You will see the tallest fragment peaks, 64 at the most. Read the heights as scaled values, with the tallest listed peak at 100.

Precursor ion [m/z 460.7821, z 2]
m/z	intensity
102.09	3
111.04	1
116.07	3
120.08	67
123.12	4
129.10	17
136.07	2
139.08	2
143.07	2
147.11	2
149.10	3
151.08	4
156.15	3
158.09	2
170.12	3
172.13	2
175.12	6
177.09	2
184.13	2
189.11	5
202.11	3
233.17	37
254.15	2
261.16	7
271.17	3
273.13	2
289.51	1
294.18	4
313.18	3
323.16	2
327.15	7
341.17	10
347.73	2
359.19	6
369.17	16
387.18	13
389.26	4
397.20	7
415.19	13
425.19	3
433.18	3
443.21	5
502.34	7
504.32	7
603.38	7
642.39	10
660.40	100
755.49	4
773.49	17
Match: FLGTLTLR
Reliability: 98%
Modified residues: none
Chemical formula: C43H73N11O11
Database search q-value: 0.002
Precursor neutral mass: 919.550 Da
Order taken from the database: L5-L7
Labelled peaks: 175.12 is y1, 502.34 is y4, 603.38 is y5, 660.40 is y6, 773.49 is y7, 261.16 is b2, 158.09 is y1-NH3, 271.17 is y2-NH3, 642.39 is y6-H2O, 233.17 is a2, 120.08 is F immonium

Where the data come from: Proteins were subjected to digestion with trypsin.